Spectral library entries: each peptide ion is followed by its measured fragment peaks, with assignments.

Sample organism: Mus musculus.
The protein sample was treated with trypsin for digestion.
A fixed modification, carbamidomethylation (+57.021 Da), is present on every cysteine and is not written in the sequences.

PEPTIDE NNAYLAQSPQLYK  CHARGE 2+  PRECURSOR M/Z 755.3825
	1511.734 ... 18
	1510.688 ... 13
	1508.733 ... 15
	1507.801 ... 6
	1492.737 ... 22
	1282.681 ... 12
	1246.609 ... 5
	1211.641 ... 16 [y10 M+1]
	1210.644 ... 12 [y10]
	1172.610 ... 4
	1118.570 ... 4
	1047.574 ... 88 [y9]
	934.491 ... 100 [y8]
	919.439 ... 6
	917.454 ... 5
	871.414 ... 4
	865.458 ... 6
	864.476 ... 5
	863.460 ... 34 [y7]
	863.425 ... 5
	845.440 ... 15 [y7-H2O]
	790.437 ... 4
	776.376 ... 6
	759.832 ... 4
	758.901 ... 4
	758.362 ... 4
	757.935 ... 4
	746.874 ... 12 [p-NH3 2+]
	739.160 ... 4
	735.401 ... 67 [y6]
	723.773 ... 4
	723.297 ... 4
	704.339 ... 17
	703.858 ... 4
	702.308 ... 7
	699.365 ... 5
	683.775 ... 4
	673.325 ... 4
	660.821 ... 4
	648.367 ... 46 [y5]
	647.314 ... 14 [b6]
	630.290 ... 11 [b6-NH3]
	625.334 ... 5
	614.272 ... 10
	613.223 ... 4
	593.225 ... 4
	576.271 ... 16 [b5]
	562.305 ... 7
	492.184 ... 5
	463.192 ... 30 [b4]
	462.248 ... 6
	462.228 ... 4
	429.152 ... 5
	423.259 ... 8 [y3]
	418.169 ... 13
	413.216 ... 6
	349.148 ... 4 [NAY internal]
	300.136 ... 18
	300.127 ... 31 [b3]
	300.118 ... 18
	272.174 ... 5
	249.161 ... 5
	207.110 ... 4
	195.037 ... 5
Estimated confidence: 99%